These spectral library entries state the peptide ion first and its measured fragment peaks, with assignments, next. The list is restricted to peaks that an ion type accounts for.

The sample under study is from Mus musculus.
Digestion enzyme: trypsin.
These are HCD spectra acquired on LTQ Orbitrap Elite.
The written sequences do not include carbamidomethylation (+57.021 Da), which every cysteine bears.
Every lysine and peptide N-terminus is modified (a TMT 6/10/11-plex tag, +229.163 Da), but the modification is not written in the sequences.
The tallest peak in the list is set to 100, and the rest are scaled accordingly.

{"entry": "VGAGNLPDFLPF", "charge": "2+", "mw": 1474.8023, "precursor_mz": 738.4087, "peakList": {"120.0809": [29, "Imm-F"],"166.0861": [3, "y1"],"172.0717": [1, "internal GN"],"185.0921": [5, "internal PD-CO"],"213.0871": [32, "internal PD"],"230.1703": [16, "whole tag"],"263.1390": [100, "y2"],"301.2436": [9, "a1"],"326.1716": [2, "internal LPD"],"329.2385": [17, "b1"],"360.1555": [10, "internal PDF"],"386.2607": [8, "b2"],"429.3021": [5, "a3"],"457.2963": [14, "b3"],"514.3193": [15, "b4"],"600.3673": [17, "a5"],"628.3616": [99, "b5"],"713.4508": [31, "a6"],"741.4460": [56, "b6"],"838.5031": [2, "b7"],"935.5095": [1, "b8-H2O"],"936.5002": [5, "b8-NH3"],"953.5250": [69, "b8"],"1072.6019": [12, "a9"],"1100.5931": [12, "b9"],"1185.6807": [3, "a10"],"1213.6672": [3, "b10"]}}
Chance of being right: 99%

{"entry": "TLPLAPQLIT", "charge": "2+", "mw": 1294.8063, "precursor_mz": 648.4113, "peakList": {"198.1248": [7, "internal PQ-CO"],"226.1186": [58, "internal PQ"],"230.1705": [12, "whole tag"],"331.2173": [13, "b1"],"339.2021": [11, "internal PQL"],"416.3091": [6, "a2"],"444.3019": [48, "b2"],"541.3552": [6, "b3"],"626.4478": [9, "a4"],"654.4384": [58, "b4"],"697.4771": [14, "a5"],"725.4756": [100, "b5"],"950.5930": [21, "b7"]}}
Chance of being right: 99%

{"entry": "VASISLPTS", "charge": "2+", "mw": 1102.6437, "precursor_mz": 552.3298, "peakList": {"171.1130": [40, "internal PT-CO"],"181.0963": [5, "internal PT-H2O"],"183.1487": [3, "internal LP-CO"],"189.0860": [5, "y2-H2O"],"199.1081": [42, "internal PT"],"207.0975": [20, "y2"],"211.1437": [3, "internal LP"],"230.1705": [38, "whole tag"],"286.1395": [10, "y3-H2O"],"301.2434": [16, "a1"],"304.1508": [39, "y3"],"329.2397": [31, "b1"],"372.2795": [3, "a2"],"400.2766": [27, "b2"],"459.3124": [6, "a3"],"469.2978": [10, "b3-H2O"],"487.3079": [71, "b3"],"572.3984": [16, "a4"],"582.3832": [14, "b4-H2O"],"600.3930": [48, "b4"],"659.4296": [14, "a5"],"669.4138": [74, "b5-H2O"],"687.4241": [100, "b5"],"772.5121": [10, "a6"],"782.4996": [14, "b6-H2O"],"800.5094": [12, "b6"]}}
Chance of being right: 99%

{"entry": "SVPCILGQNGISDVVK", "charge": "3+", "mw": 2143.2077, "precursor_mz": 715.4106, "peakList": {"230.1699": [100, "whole tag"],"289.2067": [20, "a1"],"317.2024": [95, "b1"],"376.2766": [65, "y1"],"416.2697": [47, "b2"],"475.3441": [23, "y2"],"574.4125": [14, "y3"],"673.3601": [42, "b4"],"689.4376": [12, "y4"],"758.4390": [17, "a5"],"776.4758": [34, "y5"],"786.4370": [31, "b5"],"899.5249": [13, "b6"],"1651.8701": [10, "b14-H2O"]}}
Chance of being right: 99%